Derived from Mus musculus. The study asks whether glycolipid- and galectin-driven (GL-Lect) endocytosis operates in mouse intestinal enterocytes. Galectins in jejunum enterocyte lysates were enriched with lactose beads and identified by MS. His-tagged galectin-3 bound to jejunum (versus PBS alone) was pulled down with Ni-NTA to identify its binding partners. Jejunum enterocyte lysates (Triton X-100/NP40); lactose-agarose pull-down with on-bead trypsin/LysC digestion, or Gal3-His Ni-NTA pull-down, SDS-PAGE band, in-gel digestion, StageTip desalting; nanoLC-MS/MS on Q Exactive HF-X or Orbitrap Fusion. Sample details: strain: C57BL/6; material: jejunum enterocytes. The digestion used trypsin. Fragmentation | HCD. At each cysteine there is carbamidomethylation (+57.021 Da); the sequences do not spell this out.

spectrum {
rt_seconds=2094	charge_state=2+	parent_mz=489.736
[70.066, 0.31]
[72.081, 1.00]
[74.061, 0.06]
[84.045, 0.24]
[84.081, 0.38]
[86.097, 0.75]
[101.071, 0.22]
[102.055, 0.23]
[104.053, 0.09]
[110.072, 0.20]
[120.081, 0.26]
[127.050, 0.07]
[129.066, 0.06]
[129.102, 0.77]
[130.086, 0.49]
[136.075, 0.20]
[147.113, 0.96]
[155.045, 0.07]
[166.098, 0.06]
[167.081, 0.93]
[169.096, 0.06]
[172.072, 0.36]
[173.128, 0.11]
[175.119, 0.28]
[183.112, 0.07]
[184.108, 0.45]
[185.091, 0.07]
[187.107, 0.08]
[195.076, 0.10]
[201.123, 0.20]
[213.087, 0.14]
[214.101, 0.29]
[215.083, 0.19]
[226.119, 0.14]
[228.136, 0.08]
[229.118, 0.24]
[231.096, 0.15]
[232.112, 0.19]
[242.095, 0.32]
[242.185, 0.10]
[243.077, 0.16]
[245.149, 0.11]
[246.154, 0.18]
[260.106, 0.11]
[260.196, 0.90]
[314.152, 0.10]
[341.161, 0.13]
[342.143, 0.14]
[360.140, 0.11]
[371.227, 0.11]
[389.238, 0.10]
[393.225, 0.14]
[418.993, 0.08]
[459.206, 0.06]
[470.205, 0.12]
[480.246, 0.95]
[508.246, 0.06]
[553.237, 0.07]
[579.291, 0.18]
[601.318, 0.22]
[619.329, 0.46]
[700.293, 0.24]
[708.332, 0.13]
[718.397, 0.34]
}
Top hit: GNVEADAFR (99%)
Monoisotopic mass: 977.4567 Da
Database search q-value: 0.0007
Protein: F-box only protein 22 (Fbxo22, Q78JE5)
Taxon: Mus musculus
Stretches of unproven order: G1-N2, A5-D6, A7-F8
Annotated peaks: 175.119: y1 | 393.225: y3 | 579.291: y5 | 708.332: y6 | 172.072: b2 | 155.045: b2-NH3 | 72.081: V immonium | 84.045: E-H2O immonium | 102.055: E immonium | 120.081: F immonium